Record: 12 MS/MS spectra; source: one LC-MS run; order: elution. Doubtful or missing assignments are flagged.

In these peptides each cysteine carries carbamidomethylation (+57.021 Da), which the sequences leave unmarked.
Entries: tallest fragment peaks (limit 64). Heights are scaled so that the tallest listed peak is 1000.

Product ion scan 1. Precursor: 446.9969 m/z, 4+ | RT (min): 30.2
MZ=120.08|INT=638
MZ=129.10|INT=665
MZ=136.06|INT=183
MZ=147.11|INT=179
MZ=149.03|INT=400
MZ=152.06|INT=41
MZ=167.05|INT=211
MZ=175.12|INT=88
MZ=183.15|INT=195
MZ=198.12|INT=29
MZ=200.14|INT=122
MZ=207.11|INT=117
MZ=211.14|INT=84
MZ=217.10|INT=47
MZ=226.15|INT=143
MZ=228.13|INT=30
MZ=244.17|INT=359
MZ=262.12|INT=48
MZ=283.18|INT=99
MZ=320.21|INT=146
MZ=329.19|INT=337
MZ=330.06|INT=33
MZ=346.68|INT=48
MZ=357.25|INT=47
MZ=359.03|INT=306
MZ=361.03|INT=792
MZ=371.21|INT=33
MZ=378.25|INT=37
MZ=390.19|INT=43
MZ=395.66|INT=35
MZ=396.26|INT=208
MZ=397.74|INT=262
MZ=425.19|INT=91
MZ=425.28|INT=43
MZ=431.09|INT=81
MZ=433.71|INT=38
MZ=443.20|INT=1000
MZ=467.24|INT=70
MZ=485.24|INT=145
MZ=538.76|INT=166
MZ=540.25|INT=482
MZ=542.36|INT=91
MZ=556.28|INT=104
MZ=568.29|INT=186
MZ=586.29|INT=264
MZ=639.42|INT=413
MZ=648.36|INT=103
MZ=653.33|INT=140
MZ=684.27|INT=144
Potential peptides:
#1 TNKS[Phospho]PEAKPLPGKLPK (0.80)
#2 T[Phospho]NKSPEAKPLPGKLPK (0.10)
Positional isomers that this scan does not fully resolve.
Peak annotations (first sequence): y1 = 147.11; y2 = 244.17; y3 = 357.25; y5 = 542.36; y6 = 639.42; y6++ = 320.21; y8++ = 425.28; y1-H2O = 129.10; y2-H2O = 226.15; b4-H3PO4++ = 207.11; b7-H2O++ = 395.66

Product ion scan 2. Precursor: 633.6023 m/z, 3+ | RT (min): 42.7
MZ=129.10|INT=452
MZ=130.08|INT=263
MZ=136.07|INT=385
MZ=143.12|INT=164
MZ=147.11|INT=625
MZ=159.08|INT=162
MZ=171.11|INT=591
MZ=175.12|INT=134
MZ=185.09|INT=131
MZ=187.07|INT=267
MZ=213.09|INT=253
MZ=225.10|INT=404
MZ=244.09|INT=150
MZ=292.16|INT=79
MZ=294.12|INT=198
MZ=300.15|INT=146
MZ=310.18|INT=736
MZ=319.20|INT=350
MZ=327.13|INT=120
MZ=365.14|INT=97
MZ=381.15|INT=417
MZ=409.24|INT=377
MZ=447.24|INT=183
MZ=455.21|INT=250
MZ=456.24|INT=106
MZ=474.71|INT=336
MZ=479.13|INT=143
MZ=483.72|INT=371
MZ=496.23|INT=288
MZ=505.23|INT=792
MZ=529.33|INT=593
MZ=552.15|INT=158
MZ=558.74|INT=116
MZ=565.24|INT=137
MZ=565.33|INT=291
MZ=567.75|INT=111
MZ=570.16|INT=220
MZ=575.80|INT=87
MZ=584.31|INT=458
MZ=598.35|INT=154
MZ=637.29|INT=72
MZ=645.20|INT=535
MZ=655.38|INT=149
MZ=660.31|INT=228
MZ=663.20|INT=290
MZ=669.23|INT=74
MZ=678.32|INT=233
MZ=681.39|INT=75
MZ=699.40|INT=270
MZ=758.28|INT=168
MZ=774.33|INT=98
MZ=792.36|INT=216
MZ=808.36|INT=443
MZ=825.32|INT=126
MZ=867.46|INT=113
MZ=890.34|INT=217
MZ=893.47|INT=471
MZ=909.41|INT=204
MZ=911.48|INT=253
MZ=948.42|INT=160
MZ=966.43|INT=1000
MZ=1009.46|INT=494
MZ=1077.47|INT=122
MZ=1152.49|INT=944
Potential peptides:
#1 SHS[Phospho]SPSLNPDTS[Phospho]PITAK (0.50)
#2 SHSS[Phospho]PSLNPDTS[Phospho]PITAK (0.45)
Positional isomers that this scan does not fully resolve.
Peak annotations (first sequence): y1 = 147.11; y3 = 319.20; y5 = 529.33; y9 = 1009.46; y9++ = 505.23; b2 = 225.10; b4 = 479.13; b6 = 663.20; b8 = 890.34; y1-H2O = 129.10; y1-NH3 = 130.08; y6-H3PO4 = 598.35; y7-H3PO4 = 699.40; y9-H3PO4 = 911.48; y9-H3PO4++ = 456.24; y9-H2O++ = 496.23; b3-H3PO4 = 294.12; b4-H3PO4 = 381.15; b6-H3PO4 = 565.24; b6-H2O = 645.20; b7-H3PO4 = 678.32; b7-H2O = 758.28; b8-H3PO4 = 792.36; int(NPD) = 327.13

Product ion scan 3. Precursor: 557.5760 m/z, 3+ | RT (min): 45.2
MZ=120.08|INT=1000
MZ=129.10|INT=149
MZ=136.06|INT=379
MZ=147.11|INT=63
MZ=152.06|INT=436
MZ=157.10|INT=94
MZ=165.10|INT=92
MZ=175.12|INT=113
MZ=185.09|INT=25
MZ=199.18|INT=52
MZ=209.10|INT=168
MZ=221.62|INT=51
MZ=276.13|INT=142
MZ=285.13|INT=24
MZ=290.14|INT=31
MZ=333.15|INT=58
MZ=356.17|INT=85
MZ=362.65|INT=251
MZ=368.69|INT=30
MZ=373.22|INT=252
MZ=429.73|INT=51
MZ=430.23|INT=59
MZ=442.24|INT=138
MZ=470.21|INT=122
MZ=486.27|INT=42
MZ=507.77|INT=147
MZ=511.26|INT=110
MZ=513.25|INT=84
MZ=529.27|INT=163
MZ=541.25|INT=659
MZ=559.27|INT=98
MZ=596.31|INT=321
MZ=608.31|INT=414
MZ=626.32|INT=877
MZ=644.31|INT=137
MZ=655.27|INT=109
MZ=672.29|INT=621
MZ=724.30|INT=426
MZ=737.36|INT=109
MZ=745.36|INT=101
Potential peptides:
#1 AHFNAMFQPSS[Phospho]PTR (0.95)
Peak annotations: y1 = 175.12; y6 = 724.30; y6++ = 362.65; b2 = 209.10; b3 = 356.17; b4 = 470.21; b5 = 541.25; b6 = 672.29; y4-H3PO4 = 442.24; y4-H3PO4++ = 221.62; y5-H3PO4 = 529.27; y6-H3PO4 = 626.32; b6-NH3 = 655.27; a5 = 513.25; int(PS-CO) = 157.10; int(PS) = 185.09; int(FQ) = 276.13; int(HF) = 285.13; int(FNA) = 333.15; imm. F = 120.08

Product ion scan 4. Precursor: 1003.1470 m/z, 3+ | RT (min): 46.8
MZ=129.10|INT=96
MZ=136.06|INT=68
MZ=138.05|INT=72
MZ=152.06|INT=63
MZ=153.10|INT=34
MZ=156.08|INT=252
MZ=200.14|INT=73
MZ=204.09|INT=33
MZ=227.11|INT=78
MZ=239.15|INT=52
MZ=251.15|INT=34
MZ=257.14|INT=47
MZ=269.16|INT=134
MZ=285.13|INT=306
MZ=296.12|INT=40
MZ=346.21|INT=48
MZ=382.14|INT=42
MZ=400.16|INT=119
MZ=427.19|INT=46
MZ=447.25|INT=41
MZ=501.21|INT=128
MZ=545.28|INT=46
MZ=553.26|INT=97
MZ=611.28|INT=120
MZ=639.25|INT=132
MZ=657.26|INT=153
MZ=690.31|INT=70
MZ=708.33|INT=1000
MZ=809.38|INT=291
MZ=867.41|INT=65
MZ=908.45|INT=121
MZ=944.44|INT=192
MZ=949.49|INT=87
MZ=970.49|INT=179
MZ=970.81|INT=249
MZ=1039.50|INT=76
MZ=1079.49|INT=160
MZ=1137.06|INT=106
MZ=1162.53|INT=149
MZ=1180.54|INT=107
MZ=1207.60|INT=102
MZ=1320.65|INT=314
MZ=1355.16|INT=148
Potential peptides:
#1 KAS[Phospho]PEAASTPRDPIDVDLDVSNTTTAQK (0.85)
Peak annotations: y3 = 346.21; y4 = 447.25; y9 = 949.49; y21++ = 1137.06; b2 = 200.14; b20++ = 1079.49; y1-H2O = 129.10; b3-H3PO4 = 269.16; precursor-H3PO4+++ = 970.49

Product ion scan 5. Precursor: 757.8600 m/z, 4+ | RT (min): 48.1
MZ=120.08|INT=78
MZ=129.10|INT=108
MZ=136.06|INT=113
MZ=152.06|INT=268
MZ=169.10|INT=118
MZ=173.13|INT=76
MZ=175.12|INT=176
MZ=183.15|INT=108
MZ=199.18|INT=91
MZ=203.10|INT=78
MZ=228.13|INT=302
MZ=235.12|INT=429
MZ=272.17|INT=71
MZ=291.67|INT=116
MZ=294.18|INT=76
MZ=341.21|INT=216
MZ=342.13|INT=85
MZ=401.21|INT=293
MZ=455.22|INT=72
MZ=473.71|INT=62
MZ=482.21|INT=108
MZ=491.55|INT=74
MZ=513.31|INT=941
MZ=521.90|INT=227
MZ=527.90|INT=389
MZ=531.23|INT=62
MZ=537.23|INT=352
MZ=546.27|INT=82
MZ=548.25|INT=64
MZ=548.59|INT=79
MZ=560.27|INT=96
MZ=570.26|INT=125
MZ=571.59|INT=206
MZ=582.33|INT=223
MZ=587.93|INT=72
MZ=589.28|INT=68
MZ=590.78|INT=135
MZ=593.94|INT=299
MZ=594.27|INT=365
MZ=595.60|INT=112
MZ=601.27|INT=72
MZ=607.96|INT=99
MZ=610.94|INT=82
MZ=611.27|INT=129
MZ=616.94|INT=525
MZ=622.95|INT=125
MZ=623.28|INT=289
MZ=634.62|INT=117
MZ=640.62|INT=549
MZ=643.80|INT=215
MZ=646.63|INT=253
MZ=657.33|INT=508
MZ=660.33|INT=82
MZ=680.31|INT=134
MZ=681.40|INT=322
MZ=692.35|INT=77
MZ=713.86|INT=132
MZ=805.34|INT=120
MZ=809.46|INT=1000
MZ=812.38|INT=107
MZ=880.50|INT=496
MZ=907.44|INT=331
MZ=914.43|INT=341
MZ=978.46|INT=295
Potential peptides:
#1 HPPEQTNGVHT[Phospho]PPHVASALAGAVS[Phospho]PGALR (0.65)
#2 HPPEQT[Phospho]NGVHTPPHVASALAGAVS[Phospho]PGALR (0.30)
Positional isomers that this scan does not fully resolve.
Peak annotations (first sequence): y1 = 175.12; y5 = 513.31; y6 = 680.31; y9 = 907.44; y10 = 978.46; b2 = 235.12; b5 = 589.28; b13+++ = 491.55; b14++ = 805.34; b14+++ = 537.23; b15+++ = 570.26; b16+++ = 593.94; b17+++ = 622.95; b18+++ = 646.63; y6-H3PO4 = 582.33; y6-H3PO4++ = 291.67; y7-H3PO4 = 681.40; y7-H3PO4++ = 341.21; y9-H3PO4 = 809.46; y10-H3PO4 = 880.50; b11-H3PO4++ = 590.78; int(GAV) = 228.13; b16+++ M+1 = 594.27

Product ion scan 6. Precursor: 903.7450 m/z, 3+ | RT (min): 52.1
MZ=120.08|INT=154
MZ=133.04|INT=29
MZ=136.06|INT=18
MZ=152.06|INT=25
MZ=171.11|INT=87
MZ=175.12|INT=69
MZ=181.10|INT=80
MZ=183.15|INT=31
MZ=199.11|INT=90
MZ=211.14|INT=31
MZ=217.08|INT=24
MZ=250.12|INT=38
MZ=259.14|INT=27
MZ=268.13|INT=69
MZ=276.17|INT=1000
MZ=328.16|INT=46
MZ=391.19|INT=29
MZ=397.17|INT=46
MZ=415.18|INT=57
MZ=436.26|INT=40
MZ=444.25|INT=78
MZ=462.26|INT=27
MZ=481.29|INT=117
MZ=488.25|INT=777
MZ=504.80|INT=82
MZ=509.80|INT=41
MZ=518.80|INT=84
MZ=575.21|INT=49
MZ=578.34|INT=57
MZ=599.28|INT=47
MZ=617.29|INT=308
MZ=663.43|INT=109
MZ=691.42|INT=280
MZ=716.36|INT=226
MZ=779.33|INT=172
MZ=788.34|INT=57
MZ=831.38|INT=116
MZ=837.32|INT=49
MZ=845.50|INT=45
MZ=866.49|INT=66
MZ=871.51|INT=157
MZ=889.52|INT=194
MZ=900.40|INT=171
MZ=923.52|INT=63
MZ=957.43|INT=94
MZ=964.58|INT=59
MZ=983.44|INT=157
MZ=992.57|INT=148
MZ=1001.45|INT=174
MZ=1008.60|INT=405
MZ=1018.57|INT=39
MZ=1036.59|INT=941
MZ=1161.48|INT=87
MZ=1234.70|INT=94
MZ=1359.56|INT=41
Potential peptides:
#1 LGPGRPLPTFPTSECTS[Phospho]DVEPDTR (0.95)
Peak annotations: y1 = 175.12; y2 = 276.17; y3 = 391.19; y4 = 488.25; y5 = 617.29; y6 = 716.36; y7 = 831.38; y14++ = 837.32; b2 = 171.11; b5 = 481.29; b6 = 578.34; b7 = 691.42; b9 = 889.52; b10 = 1036.59; b10++ = 518.80; b12 = 1234.70; y2-NH3 = 259.14; y5-H2O = 599.28; y8-H3PO4 = 900.40; y9-H3PO4 = 1001.45; y10-H3PO4 = 1161.48; y14-H3PO4++ = 788.34; b9-H2O = 871.51; b9-H2O++ = 436.26; b10-H2O = 1018.57; b10-H2O++ = 509.80; a7 = 663.43; a10 = 1008.60; int(PT-H2O) = 181.10; int(PL-CO) = 183.15; int(PT) = 199.11; int(PL) = 211.14; int(SE) = 217.08; int(PTSE) = 415.18; imm. F = 120.08; imm. C(cam) = 133.04

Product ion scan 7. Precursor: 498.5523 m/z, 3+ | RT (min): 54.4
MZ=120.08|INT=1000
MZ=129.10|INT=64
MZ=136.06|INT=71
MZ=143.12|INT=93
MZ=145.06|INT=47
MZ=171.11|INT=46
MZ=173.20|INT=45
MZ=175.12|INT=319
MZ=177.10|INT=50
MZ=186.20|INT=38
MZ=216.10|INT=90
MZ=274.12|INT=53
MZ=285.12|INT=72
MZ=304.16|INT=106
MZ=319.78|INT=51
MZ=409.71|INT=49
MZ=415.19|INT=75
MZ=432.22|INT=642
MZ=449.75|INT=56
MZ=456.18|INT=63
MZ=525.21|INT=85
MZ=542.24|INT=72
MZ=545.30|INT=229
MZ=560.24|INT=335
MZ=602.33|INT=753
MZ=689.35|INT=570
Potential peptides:
#1 SQS[Phospho]FAGFSGLQER (0.80)
#2 S[Phospho]QSFAGFSGLQER (0.15)
Positional isomers that this scan does not fully resolve.
Peak annotations (first sequence): y1 = 175.12; y2 = 304.16; y3 = 432.22; y4 = 545.30; y5 = 602.33; y6 = 689.35; b2 = 216.10; y3-NH3 = 415.19; y7-H2O++ = 409.71; b3-H3PO4 = 285.12; b6-H3PO4 = 560.24; int(GL-CO) = 143.12; int(SG) = 145.06; int(GL) = 171.11; imm. F = 120.08

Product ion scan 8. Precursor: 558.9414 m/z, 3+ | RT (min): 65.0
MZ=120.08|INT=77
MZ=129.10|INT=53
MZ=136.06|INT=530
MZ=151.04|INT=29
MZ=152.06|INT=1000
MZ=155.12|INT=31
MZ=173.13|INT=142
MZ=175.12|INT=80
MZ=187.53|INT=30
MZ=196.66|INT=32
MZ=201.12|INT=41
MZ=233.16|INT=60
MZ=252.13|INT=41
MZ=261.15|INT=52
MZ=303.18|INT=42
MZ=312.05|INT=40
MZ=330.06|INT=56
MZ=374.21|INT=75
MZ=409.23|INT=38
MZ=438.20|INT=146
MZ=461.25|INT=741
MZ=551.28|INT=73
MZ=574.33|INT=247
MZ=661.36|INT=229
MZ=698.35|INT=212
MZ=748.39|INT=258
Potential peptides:
#1 LFSS[Phospho]LGELSSISAQR (0.60)
#2 LFS[Phospho]SLGELSSISAQR (0.35)
Positional isomers that this scan does not fully resolve.
Peak annotations (first sequence): y1 = 175.12; y2 = 303.18; y3 = 374.21; y4 = 461.25; y5 = 574.33; y6 = 661.36; y7 = 748.39; b2 = 261.15; a2 = 233.16; int(LS-CO) = 173.13; int(LS) = 201.12; imm. F = 120.08

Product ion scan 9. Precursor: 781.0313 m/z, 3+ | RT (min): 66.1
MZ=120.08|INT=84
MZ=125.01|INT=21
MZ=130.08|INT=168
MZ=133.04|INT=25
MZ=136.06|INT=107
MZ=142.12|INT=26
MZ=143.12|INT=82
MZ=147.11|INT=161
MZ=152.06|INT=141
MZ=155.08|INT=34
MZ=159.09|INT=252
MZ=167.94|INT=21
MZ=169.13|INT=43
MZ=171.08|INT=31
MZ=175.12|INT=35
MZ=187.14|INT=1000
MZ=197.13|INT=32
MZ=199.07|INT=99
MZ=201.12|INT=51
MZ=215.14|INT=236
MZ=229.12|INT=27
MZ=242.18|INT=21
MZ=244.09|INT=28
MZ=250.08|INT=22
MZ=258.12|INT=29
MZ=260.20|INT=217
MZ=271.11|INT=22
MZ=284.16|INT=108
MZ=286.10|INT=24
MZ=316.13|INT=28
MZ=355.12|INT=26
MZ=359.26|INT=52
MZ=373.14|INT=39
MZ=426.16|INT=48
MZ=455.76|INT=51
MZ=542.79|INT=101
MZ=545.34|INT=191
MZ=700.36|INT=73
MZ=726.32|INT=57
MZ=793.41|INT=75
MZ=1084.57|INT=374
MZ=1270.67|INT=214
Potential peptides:
#1 TLS[Phospho]ESSAWESVSSHDIWVLK (0.50)
#2 TLSES[Phospho]SAWESVSSHDIWVLK (0.25)
#3 TLSESS[Phospho]AWESVSSHDIWVLK (0.20)
Positional isomers that this scan does not fully resolve.
Peak annotations (first sequence): y1 = 147.11; y2 = 260.20; y3 = 359.26; y4 = 545.34; y7++ = 455.76; y9 = 1084.57; y9++ = 542.79; y11 = 1270.67; y12++ = 700.36; y13++ = 793.41; b2 = 215.14; y1-NH3 = 130.08; y2-H2O = 242.18; b2-H2O = 197.13; b3-H3PO4 = 284.16; a2 = 187.14; int(DI-CO) = 201.12; int(DI) = 229.12; int(AW) = 258.12; int(WE) = 316.13; imm. W = 159.09

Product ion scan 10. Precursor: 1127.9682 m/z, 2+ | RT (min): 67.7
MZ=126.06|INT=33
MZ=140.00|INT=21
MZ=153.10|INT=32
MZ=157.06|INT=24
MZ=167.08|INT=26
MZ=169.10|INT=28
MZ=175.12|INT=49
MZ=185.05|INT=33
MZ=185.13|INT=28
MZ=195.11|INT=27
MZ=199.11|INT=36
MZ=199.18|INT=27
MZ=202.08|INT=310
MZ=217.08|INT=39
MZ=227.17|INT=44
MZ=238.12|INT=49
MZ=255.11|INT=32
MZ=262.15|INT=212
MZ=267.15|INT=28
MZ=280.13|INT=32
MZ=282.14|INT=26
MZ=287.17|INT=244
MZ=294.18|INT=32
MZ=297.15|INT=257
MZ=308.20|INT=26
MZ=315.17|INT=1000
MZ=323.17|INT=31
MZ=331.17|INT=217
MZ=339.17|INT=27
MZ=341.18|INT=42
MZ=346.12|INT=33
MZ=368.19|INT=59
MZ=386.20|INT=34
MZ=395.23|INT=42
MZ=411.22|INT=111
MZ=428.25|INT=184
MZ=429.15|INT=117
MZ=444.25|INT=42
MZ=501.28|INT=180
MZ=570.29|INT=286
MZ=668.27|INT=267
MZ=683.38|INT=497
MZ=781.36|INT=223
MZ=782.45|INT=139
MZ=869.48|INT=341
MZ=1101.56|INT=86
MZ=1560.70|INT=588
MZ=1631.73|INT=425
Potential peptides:
#1 NSLLAGGDDDTMSVIS[Phospho]GIS[Phospho]SR (0.80)
#2 NSLLAGGDDDTMSVIS[Phospho]GISS[Phospho]R (0.15)
Positional isomers that this scan does not fully resolve.
Peak annotations (first sequence): y1 = 175.12; y2 = 262.15; y3 = 429.15; b2 = 202.08; b3 = 315.17; b4 = 428.25; y3-H3PO4 = 331.17; y4-H3PO4 = 444.25; y5-H3PO4 = 501.28; y6-H3PO4 = 668.27; y7-H3PO4 = 781.36; b2-NH3 = 185.05; b3-H2O = 297.15; b4-NH3 = 411.22; a3 = 287.17; int(LA) = 185.13; int(LL-CO) = 199.18; int(DT) = 217.08; int(LL) = 227.17

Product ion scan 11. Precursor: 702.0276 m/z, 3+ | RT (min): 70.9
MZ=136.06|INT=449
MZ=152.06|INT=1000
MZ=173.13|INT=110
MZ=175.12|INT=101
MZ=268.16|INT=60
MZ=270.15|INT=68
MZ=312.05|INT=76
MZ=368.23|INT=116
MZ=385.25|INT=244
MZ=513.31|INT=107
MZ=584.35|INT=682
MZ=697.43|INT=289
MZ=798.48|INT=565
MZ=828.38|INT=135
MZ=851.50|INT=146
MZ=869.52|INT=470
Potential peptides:
#1 S[Phospho]ISLGDSEGPIVATLAQPLR (0.45)
#2 SIS[Phospho]LGDSEGPIVATLAQPLR (0.25)
#3 SISLGDS[Phospho]EGPIVATLAQPLR (0.20)
Positional isomers that this scan does not fully resolve.
Peak annotations (first sequence): y1 = 175.12; y3 = 385.25; y4 = 513.31; y5 = 584.35; y6 = 697.43; y7 = 798.48; y8 = 869.52; y3-NH3 = 368.23; y8-H2O = 851.50; b3-H3PO4 = 270.15; b9-H3PO4 = 828.38; int(GPI) = 268.16

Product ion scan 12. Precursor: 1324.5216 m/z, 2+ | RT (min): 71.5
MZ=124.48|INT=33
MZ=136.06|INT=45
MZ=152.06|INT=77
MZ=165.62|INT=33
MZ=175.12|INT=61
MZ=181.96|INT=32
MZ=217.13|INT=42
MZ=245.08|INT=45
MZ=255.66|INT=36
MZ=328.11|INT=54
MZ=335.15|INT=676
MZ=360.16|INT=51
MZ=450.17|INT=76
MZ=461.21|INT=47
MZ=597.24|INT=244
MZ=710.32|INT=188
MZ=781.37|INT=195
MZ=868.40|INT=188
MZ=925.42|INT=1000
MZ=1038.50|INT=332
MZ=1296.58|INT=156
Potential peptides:
#1 LMDETTSES[Phospho]DYEEIGSALFDCR (0.40)
#2 LMDETTS[Phospho]ESDYEEIGSALFDCR (0.30)
#3 LMDET[Phospho]TSESDYEEIGSALFDCR (0.10)
#4 LMDETT[Phospho]SESDYEEIGSALFDCR (0.10)
Positional isomers that this scan does not fully resolve.
Peak annotations (first sequence): y1 = 175.12; y2 = 335.15; y3 = 450.17; y4 = 597.24; y5 = 710.32; y6 = 781.37; y7 = 868.40; y8 = 925.42; y9 = 1038.50; y11 = 1296.58; b3 = 360.16; a2 = 217.13; int(DE) = 245.08

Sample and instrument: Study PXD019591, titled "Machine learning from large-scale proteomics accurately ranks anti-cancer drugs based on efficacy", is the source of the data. Organism(s): Homo sapiens. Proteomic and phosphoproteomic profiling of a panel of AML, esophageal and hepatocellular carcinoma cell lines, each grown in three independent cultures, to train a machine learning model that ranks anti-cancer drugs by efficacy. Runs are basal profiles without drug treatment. Recorded for this sample: material: cancer cell line. The proteins were cleaved with trypsin. Run on Q Exactive Plus.